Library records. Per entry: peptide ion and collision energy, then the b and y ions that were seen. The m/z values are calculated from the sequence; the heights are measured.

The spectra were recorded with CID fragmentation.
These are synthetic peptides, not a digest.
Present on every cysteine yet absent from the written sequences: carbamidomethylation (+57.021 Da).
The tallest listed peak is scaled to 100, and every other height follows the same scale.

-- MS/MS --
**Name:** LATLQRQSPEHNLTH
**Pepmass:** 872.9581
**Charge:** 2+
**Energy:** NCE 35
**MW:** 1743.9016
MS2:
370.208|4 [y3]
467.723|3 [y8^2]
484.251|13 [y4]
621.310|23 [y5]
631.336|20 [b11^2]
673.832|6 [y11^2]
683.420|10 [b6]
688.357|71 [b12^2]
730.374|14 [y12^2]
744.900|82 [b13^2]
750.353|4 [y6]
780.898|25 [y13^2]
795.423|100 [b14^2]
811.478|15 [b7]
816.416|6 [y14^2]
847.406|29 [y7]
898.510|46 [b8]
934.438|9 [y8]
995.563|1 [b9]
1124.606|42 [b10]
1218.597|6 [y10]
1261.665|29 [b11]
1346.656|3 [y11]
1375.708|13 [b12]
1488.792|16 [b13]
1589.839|5 [b14]

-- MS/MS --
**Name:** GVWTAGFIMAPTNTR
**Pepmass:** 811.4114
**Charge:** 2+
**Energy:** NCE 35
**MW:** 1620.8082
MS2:
515.261|7 [b5]
572.283|4 [b6]
588.310|100 [y5]
640.327|4 [y12^2]
659.347|63 [y6]
719.351|15 [b7]
733.366|11 [y13^2]
782.901|37 [y14^2]
790.388|48 [y7]
832.435|19 [b8]
903.472|33 [y8]
963.476|41 [b9]
1034.513|70 [b10]
1050.540|7 [y9]
1107.562|33 [y10]
1178.599|7 [y11]
1279.646|4 [y12]

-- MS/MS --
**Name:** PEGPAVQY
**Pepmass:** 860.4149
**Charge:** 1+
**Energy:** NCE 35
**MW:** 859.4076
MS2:
284.124|5 [b3]
310.140|8 [y2]
381.177|1 [b4]
409.208|5 [y3]
452.214|17 [b5]
551.282|100 [b6]
577.298|19 [y5]
634.320|45 [y6]
679.341|57 [b7]
763.362|2 [y7]

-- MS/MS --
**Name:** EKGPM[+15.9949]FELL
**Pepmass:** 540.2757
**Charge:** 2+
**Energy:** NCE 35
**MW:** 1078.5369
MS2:
245.186|63 [y2]
258.145|4 [b2]
315.166|4 [b3]
374.229|26 [y3]
412.219|4 [b4]
418.186|7 [b7^2]
474.728|100 [b8^2]
521.297|93 [y4]
559.254|20 [b5]
668.332|4 [y5]
706.323|17 [b6]
765.385|7 [y6]
822.407|59 [y7]
835.365|41 [b7]
948.450|43 [b8]

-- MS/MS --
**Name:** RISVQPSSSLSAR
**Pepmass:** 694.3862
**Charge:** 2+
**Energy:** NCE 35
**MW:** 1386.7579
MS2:
341.206|17 [b6^2]
357.224|8 [b3]
428.238|8 [b8^2]
446.272|17 [y4]
456.293|17 [b4]
516.278|17 [y10^2]
533.304|8 [y5]
571.812|17 [b11^2]
584.352|100 [b5]
616.336|8 [y12^2]
620.336|25 [y6]
681.404|17 [b6]
768.436|17 [b7]
804.421|67 [y8]
855.468|17 [b8]
932.480|17 [y9]
942.500|17 [b9]
1055.584|25 [b10]
1118.580|33 [y11]
1213.654|33 [b12]
1231.664|42 [y12]